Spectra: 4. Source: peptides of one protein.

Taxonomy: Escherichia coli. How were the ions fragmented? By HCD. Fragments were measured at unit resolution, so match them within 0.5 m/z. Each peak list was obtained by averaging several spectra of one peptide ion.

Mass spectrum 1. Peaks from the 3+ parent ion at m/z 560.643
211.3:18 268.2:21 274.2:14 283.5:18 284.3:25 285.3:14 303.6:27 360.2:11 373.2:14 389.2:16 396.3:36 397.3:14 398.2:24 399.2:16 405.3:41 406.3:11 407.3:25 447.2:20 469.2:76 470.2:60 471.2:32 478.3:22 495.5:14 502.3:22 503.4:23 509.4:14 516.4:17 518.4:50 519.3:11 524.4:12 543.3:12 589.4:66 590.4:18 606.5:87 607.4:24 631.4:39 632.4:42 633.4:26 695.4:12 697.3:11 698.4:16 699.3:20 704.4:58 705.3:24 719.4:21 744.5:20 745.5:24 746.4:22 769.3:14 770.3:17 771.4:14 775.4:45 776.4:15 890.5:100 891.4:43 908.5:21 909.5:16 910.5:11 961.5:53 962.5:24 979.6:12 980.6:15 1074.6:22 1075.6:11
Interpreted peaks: y(2) +VR = 274.2; y(3) +M = 405.3; y(4) +L = 518.4; y(5) +A = 589.4; y(6) +D = 704.4; y(7) +A = 775.4; y(8) +D = 890.5; y(9) +A = 961.5; y(10) +L = 1074.6; b(2) +PI = 211.3; b(4) +PV = 407.3; b(5) +A = 478.3; b(6) +Q = 606.5; b(7) +L = 719.4; b(15)-H2O^2+ = 744.5; y(3) isotope = 406.3; y(4) isotope = 519.3; y(5) isotope = 590.4; b(6) isotope = 607.4; y(6) isotope = 705.3; y(7) isotope = 776.4; y(8) isotope = 891.4; y(9) isotope = 962.5; y(10) isotope = 1075.6
What it could be: {"PIPVAQLADADALMVR": "99%"}

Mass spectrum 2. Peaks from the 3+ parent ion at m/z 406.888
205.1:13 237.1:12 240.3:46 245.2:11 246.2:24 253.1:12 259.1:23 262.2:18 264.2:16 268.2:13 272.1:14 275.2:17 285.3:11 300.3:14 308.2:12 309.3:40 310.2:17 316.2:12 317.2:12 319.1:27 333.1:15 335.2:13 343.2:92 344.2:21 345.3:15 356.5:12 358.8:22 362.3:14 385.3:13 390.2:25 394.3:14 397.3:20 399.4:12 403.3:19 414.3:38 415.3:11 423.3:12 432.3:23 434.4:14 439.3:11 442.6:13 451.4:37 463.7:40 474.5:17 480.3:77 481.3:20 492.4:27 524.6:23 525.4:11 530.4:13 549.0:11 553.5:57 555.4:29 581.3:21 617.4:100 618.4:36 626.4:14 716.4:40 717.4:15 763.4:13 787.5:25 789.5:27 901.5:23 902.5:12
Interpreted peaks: y(2) +AR = 246.2; y(3) +P = 343.2; y(4) +H = 480.3; y(5) +H = 617.4; y(5)^2+ = 309.3; y(6) +V = 716.4; y(6)^2+ = 358.8; y(7) +A = 787.5; y(7)^2+ = 394.3; y(8) +N = 901.5; y(8)^2+ = 451.4; y(10)^2+ +GF = 553.5; b(4) = 432.3; b(4)-H2O = 414.3; b(4)-H2O isotope = 415.3; y(4) isotope = 481.3; y(5) isotope = 618.4; y(6) isotope = 717.4; y(8) isotope = 902.5
What it could be: {"LGFNAVHHPAR": "99%"}

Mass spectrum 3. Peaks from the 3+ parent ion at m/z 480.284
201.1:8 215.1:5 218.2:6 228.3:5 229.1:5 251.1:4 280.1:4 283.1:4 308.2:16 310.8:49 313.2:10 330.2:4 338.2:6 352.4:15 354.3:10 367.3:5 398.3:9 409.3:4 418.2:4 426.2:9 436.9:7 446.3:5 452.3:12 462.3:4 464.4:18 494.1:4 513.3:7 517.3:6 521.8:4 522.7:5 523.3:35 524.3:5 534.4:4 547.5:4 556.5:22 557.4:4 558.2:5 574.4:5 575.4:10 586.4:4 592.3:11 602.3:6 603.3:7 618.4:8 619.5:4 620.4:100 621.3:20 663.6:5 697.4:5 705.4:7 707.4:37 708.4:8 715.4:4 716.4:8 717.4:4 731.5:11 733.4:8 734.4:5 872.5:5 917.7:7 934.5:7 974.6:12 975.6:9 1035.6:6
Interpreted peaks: y(3) +TL(+6.02)K = 367.3; y(4) +P = 464.4; y(5) +Q = 592.3; y(6) +D = 707.4; y(6)^2+ = 354.3; y(8) +PL = 917.7; y(9) +G = 974.6; y(10)^2+ +H = 556.5; y(12)^2+ +TL = 663.6; b(2) +IT = 215.1; y(4)-H2O = 446.3; y(5)-H2O = 574.4; y(5)-NH3 = 575.4; y(6) isotope = 708.4
What it could be: {"ITLHGPLDQPTL(+6.02)K": "99%"}

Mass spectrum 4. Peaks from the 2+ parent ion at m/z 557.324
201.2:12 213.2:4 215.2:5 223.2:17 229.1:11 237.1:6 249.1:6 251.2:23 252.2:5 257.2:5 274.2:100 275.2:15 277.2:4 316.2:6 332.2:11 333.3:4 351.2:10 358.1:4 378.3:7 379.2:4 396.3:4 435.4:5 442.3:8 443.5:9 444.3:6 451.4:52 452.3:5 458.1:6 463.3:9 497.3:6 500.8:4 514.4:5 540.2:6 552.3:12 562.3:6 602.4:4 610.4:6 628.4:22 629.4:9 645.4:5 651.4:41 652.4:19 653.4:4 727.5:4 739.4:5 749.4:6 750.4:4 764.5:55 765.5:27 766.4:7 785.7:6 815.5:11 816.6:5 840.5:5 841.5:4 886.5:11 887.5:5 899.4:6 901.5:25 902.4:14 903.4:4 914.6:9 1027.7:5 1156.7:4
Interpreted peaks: y(2) +VR = 274.2; y(4) +YD = 552.3; y(5) +V = 651.4; y(6) +L = 764.5; y(7) +H = 901.5; y(7)^2+ = 451.4; y(8)^2+ +V = 500.8; b(2) +LV = 213.2; b(4) +HL = 463.3; b(5) +V = 562.3; b(7) +YD = 840.5; y(2)-NH3 = 257.2; b(3)-H2O = 332.2; a(4) = 435.4; y(5) isotope = 652.4; y(6) isotope = 765.5; y(7) isotope = 902.4
What it could be: {"LVHLVYDVR": "99%"}

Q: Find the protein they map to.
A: Erythronate-4-phosphate dehydrogenase (pdxB, P05459).

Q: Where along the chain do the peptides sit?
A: PIPVAQLADADALMVR (29-44), ITLHGPLDQPTLK (298-310), LVHLVYDVR (312-320), LGFNAVHHPAR (368-378).

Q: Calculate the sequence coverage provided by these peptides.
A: 49 of 378 amino acid residues (13%).